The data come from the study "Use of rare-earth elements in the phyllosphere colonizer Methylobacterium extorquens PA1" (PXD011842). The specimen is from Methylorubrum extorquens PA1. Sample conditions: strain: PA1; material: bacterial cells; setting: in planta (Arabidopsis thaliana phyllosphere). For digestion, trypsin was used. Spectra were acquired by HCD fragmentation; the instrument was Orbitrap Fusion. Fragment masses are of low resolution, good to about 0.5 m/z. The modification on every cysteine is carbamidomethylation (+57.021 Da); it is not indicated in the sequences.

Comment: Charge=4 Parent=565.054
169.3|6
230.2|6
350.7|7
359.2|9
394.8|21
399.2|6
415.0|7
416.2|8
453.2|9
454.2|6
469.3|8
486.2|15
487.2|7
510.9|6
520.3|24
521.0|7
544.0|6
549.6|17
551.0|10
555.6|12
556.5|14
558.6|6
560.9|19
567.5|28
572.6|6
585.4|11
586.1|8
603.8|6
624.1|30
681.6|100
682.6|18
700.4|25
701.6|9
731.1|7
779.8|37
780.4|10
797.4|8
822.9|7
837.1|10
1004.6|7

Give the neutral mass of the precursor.
Neutral mass: 2256.187 Da; formula: (m/z − 1.00728) × 4.

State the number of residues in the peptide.
Length: 21 residues.

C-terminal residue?
R, arginine.

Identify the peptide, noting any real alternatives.
SKGNVVDPVDLIDRFGADALR 99%

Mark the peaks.
359.2,y3 +ALR
453.2,y8^2
510.9,y9^2 +D
567.5,y10^2 +I
624.1,y11^2 +L
681.6,y12^2 +D
731.1,y13^2 +V
779.8,y14^2 +P
520.3,y14^3
837.1,y15^2 +D
486.2,b5
585.4,b6 +V
700.4,b7 +D
350.7,b7^2
797.4,b8 +P
399.2,b8^2
469.3,b5-NH3
780.4,b8-NH3
560.9,prec-H2O^4
701.6,b7 M+1

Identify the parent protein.
Valine--tRNA ligase (valS, A0AAX3WGP4), residues 552 to 572.

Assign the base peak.
m/z 681.6 is identified as y12^2, representing the last 12 residues (DLIDRFGADALR), charge 2+.